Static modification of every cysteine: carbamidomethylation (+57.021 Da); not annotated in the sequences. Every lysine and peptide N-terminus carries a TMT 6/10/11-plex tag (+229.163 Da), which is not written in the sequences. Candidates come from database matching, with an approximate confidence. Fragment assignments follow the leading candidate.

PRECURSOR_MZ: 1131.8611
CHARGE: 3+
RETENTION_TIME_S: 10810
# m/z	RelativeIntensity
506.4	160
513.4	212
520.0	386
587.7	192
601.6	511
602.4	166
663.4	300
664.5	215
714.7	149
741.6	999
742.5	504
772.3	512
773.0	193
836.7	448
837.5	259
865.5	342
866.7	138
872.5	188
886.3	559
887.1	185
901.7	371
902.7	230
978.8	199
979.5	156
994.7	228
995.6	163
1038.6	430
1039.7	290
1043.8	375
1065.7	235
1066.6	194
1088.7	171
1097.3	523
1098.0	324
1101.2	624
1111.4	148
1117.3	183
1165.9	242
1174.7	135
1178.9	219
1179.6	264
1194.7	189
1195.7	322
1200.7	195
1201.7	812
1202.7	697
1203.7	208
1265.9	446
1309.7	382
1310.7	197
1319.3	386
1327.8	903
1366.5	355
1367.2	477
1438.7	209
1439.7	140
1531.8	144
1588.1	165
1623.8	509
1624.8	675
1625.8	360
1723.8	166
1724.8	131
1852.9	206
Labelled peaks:
- y5, 663.4
- y7 +SD, 865.5
- y8 +E, 994.7
- y9 +A, 1065.7
- y10 +E, 1194.7
- y11 +D, 1309.7
- y12 +E, 1438.7
- y14 +GQ, 1623.8
- y19²⁺, 1097.3
- y20²⁺ +Y, 1178.9
- b3 +ALV, 513.4
- b5 +LD, 741.6
- b6 +C, 901.7
- b7 +H, 1038.6
- b7²⁺, 520.0
- b8 +Y, 1201.7
- b8²⁺, 601.6
- b10²⁺ +PE, 714.7
- b11²⁺ +D, 772.3
- b12²⁺ +E, 836.7
- b13²⁺ +V, 886.3
- b15²⁺ +GQ, 978.8
- b19²⁺, 1200.7
- b22²⁺ +ESD, 1366.5
- b5 M+1, 742.5
- y7 M+1, 866.7
- b6 M+1, 902.7
- y8 M+1, 995.6
- b7 M+1, 1039.7
- y9 M+1, 1066.6
- b8 M+1, 1202.7
- y11 M+1, 1310.7
- y12 M+1, 1439.7
Candidate: ALVLDCHYPEDEVGQEDEAESDIFS(fo)IR
Match probability: 80%
Neutral mass: 3392.561 Da

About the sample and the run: Taxon: Homo sapiens. The sample: run type: fraction series; strain: Jurkat; material: cells; health: T-cell acute lymphoblastic leukemia cell line; time: 4 hours; tmt channels: vehicle (DMSO) x3, ALV1 1 µM, ALV2 1 µM; fraction: 12. Protease for the digest: trypsin. Acquired on Orbitrap Fusion Lumos with CID. Expect fragment mass errors of up to 0.5 m/z.